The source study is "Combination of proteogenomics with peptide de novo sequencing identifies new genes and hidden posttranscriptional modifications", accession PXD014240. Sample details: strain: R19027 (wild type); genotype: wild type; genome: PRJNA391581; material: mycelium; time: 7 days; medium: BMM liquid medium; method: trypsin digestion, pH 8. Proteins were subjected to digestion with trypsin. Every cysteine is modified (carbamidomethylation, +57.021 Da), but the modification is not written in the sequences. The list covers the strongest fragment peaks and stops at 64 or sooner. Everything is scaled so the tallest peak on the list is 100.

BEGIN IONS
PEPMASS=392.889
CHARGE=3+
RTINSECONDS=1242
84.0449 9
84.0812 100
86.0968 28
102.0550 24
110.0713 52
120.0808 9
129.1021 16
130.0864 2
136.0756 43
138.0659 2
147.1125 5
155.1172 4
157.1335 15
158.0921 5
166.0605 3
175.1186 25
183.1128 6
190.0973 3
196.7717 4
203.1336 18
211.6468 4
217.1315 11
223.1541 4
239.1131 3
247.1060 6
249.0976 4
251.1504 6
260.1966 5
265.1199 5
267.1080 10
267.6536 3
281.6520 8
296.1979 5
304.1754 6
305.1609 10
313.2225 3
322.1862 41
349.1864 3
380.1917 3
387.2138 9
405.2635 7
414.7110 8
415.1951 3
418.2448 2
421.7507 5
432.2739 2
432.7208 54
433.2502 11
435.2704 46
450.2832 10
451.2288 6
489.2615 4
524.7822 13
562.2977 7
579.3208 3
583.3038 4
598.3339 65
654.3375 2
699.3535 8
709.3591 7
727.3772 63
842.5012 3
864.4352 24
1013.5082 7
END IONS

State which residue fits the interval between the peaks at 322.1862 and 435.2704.
Subtraction gives 113.0842, which matches the residue mass of leucine or isoleucine (L/I) (113.0841).

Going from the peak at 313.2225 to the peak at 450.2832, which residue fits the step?
They sit 137.0607 apart, and that matches histidine (H) (residue mass 137.0589).

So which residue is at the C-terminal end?
R, that is, arginine.

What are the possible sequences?
  KAIHEYLFR | 99%

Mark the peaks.
175.1186 y1, 322.1862 y2, 435.2704 y3, 598.3339 y4, 727.3772 y5, 864.4352 y6, 432.7208 y6(2+), 489.2615 y7(2+), 524.7822 y8(2+), 313.2225 b3, 450.2832 b4, 579.3208 b5, 158.0921 y1-NH3, 304.1754 y2-H2O, 305.1609 y2-NH3, 418.2448 y3-NH3, 709.3591 y5-H2O, 183.1128 b2-NH3, 296.1979 b3-NH3, 432.2739 b4-H2O, 433.2502 b4-NH3, 217.1315 b4-NH3(2+), 562.2977 b5-NH3, 281.6520 b5-NH3(2+), 387.2138 p-NH3(3+), 223.1541 int(IH-CO), 239.1131 int(HE-CO), 249.0976 int(HE-H2O), 251.1504 int(IH), 267.1080 int(HE), 380.1917 int(IHE), 451.2288 int(AIHE), 84.0449 imm E-H2O, 84.0812 imm K-NH3, 86.0968 imm L/I, 102.0550 imm E, 110.0713 imm H, 120.0808 imm F, 136.0756 imm Y

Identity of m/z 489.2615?
m/z 489.2615 is assigned as y7(2+), that is, the last 7 residues (IHEYLFR), charge 2+.

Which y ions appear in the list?
y1, y2, y3, y4, y5, y6, y7 and y8.